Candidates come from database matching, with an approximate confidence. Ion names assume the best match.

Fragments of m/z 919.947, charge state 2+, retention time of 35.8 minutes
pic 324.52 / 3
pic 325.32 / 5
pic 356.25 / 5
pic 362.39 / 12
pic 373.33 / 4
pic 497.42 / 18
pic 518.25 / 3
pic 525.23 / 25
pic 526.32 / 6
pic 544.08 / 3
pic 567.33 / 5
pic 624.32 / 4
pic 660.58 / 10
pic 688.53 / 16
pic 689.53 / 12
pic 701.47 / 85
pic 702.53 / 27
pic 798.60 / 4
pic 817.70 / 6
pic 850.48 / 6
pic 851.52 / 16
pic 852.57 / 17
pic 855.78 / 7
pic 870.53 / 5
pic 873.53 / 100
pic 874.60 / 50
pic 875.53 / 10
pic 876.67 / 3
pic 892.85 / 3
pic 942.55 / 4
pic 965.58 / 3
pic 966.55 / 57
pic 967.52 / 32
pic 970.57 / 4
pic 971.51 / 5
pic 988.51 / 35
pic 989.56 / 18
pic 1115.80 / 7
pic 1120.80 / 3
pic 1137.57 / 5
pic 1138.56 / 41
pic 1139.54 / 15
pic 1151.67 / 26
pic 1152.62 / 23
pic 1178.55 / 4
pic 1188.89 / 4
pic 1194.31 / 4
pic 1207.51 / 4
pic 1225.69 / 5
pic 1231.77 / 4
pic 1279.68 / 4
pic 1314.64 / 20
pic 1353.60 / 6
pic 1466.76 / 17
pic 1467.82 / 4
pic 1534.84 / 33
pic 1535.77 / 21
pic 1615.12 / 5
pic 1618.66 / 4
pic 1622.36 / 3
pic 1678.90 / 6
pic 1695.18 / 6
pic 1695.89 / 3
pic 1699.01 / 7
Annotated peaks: [(373.33, "y(3) +PTR"), (701.47, "y(7)"), (873.53, "y(9) +GD"), (988.51, "y(10) +N[Deamidated]"), (1151.67, "y(11) +Y"), (1314.64, "y(12) +Y"), (362.39, "b(1) +[iTRAQ8plex]-G"), (525.23, "b(2) +Y"), (688.53, "b(3) +Y"), (851.52, "b(4) +Y"), (966.55, "b(5) +N[Deamidated]"), (1138.56, "b(7) +GD"), (1225.69, "b(8) +S"), (1353.60, "b(10) +AG"), (1466.76, "b(11) +L"), (356.25, "y(3)-NH3"), (798.60, "y(8)-H2O"), (970.57, "y(10)-H2O"), (971.51, "y(10)-NH3"), (567.33, "y(11)-H2O²⁺"), (1207.51, "b(8)-H2O"), (1279.68, "b(9)-NH3"), (497.42, "a(2)"), (660.58, "a(3)"), (702.53, "y(7)+i"), (874.60, "y(9)+i"), (967.52, "b(5)+i"), (989.56, "y(10)+i"), (1139.54, "b(7)+i"), (1152.62, "y(11)+i"), (1467.82, "b(11)+i")]
Top candidate: [iTRAQ8plex]-GYYYN[Deamidated]GDSAGLPTR
Posterior probability: 99%
Also possible: none in contention
Formula: C75[13C]7H119N20[15N]O27
Calculated monoisotopic mass: 1837.8789 Da
Intensity explained: 76%
Bond coverage: 9 of 13
Protein match: Ubiquitin-like modifier-activating enzyme ATG7 (Atg7, Q641Y5)
Observed mass: 1837.879 Da

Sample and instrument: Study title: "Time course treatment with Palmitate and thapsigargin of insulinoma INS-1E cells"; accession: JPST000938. Sample organism: Rattus rattus. Recorded for this sample: material: INS-1E insulinoma cells; strain: INS-1E. Digestion was done with trypsin. These are CID spectra acquired on LTQ Orbitrap Velos. The fragment scans are low resolution (about ±0.5 m/z).